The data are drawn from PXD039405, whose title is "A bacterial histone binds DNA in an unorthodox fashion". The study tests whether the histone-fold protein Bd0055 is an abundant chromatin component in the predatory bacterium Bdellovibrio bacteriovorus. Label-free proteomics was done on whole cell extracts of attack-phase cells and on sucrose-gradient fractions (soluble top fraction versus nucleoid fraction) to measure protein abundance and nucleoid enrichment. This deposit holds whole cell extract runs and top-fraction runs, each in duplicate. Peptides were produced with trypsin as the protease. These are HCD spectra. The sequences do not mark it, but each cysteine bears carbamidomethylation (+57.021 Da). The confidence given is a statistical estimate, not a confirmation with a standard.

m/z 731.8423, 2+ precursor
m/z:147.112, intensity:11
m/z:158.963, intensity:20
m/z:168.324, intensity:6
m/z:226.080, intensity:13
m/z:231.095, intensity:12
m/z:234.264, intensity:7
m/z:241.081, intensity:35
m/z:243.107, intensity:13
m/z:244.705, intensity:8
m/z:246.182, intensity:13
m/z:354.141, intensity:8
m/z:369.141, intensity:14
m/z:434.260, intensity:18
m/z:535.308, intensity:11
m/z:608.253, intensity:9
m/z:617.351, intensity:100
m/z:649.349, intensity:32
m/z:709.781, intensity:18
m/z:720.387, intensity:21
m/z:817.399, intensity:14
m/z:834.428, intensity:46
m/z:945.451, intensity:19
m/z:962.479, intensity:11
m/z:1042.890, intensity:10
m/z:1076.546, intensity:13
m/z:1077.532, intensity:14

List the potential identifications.
EEQNQNANTSTVK, 99%

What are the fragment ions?
mz,ion
834.428,y8
241.081,b2-18
649.349,y6
720.387,y7
434.260,y4
817.399,y8-17
369.141,b3-18
246.182,y2
243.107,QN internal
231.095,a2
962.479,y9
535.308,y5
147.112,y1

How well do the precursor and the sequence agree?
Error in ppm: +0.3 (calculated m/z 731.8421).

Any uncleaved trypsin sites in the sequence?
There are none.